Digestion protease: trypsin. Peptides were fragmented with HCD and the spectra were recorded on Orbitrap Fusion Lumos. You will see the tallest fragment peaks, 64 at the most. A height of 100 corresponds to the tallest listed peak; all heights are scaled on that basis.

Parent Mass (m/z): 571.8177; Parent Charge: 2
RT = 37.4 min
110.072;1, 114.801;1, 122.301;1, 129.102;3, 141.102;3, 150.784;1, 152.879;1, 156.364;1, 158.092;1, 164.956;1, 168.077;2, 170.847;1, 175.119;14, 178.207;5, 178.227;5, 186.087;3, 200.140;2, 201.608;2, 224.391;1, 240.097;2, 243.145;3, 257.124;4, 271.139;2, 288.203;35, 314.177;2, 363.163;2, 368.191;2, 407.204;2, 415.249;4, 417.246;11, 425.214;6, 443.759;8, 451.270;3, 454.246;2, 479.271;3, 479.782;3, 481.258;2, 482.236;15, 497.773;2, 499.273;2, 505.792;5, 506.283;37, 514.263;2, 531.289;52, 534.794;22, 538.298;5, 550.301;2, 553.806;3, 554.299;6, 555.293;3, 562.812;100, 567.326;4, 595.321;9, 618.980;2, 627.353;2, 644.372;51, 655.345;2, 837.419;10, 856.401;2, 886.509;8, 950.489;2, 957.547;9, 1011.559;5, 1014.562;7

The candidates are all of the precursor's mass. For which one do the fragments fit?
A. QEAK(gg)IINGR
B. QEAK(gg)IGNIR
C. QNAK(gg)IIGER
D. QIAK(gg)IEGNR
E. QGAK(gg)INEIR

E
The counts of b and y ions that match are 2 for A, 3 for B, 3 for C, 2 for D and 11 for E.

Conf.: near certain, 99%
Peak labels: y1 (175.119), y2 (288.203), y3 (417.246), y4 (531.289), y5 (644.372), y6 (886.509), y6++ (443.759), y7 (957.547), y8 (1014.562), b2 (186.087), b3 (257.124), y4-NH3 (514.263), y5-NH3++ (314.177), y8-NH3++ (499.273), b2-H2O (168.077), b3-NH3 (240.097), b4-NH3 (482.236), b5-NH3 (595.321), b7-H2O (837.419), a2 (158.092), p-H2O++ (562.812)